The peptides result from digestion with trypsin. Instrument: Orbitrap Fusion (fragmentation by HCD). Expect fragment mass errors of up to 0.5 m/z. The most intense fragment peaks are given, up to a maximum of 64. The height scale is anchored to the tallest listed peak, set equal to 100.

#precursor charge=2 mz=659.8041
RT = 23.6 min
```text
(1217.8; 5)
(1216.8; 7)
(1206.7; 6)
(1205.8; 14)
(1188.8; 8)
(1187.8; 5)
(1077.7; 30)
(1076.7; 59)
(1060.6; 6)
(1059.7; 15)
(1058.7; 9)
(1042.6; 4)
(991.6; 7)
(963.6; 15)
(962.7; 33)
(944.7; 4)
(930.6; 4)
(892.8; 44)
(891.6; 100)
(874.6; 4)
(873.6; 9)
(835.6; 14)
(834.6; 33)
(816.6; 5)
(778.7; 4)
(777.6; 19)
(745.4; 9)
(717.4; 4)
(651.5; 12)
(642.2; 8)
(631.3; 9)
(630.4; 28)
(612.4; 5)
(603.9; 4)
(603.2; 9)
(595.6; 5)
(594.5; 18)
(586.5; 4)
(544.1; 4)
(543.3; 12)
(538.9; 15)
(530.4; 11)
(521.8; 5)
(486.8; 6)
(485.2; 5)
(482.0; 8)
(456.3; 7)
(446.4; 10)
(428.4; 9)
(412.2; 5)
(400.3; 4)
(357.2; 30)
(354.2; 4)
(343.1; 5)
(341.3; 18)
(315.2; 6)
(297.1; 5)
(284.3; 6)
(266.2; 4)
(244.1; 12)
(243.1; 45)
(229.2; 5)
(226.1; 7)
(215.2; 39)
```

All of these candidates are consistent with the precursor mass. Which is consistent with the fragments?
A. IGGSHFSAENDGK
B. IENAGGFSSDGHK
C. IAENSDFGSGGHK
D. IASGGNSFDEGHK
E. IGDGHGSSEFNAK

Candidate B, IENAGGFSSDGHK. b and y ions matched: 4 for A, 21 for B, 12 for C, 5 for D and 4 for E.

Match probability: 99%
Identified fragments: 215.2 is a2; 243.1 is b2; 284.3 is y2; 341.3 is y3; 357.2 is b3; 400.3 is a4; 428.4 is b4; 446.4 is y9++; 456.3 is y4; 482.0 is y10++; 485.2 is b5; 538.9 is y11++; 543.3 is y5; 594.5 is y12-H2O++; 612.4 is y6-H2O; 630.4 is y6; 631.3 is y6 13C; 777.6 is y7; 778.7 is y7 13C; 816.6 is y8-H2O; 834.6 is y8; 835.6 is y8 13C; 873.6 is y9-H2O; 891.6 is y9; 892.8 is y9 13C; 944.7 is y10-H2O; 962.7 is y10; 963.6 is y10 13C; 1058.7 is y11-H2O; 1059.7 is y11-NH3; 1060.6 is y11-NH3 13C; 1076.7 is y11; 1077.7 is y11 13C; 1187.8 is y12-H2O; 1188.8 is y12-NH3; 1205.8 is y12; 1206.7 is y12 13C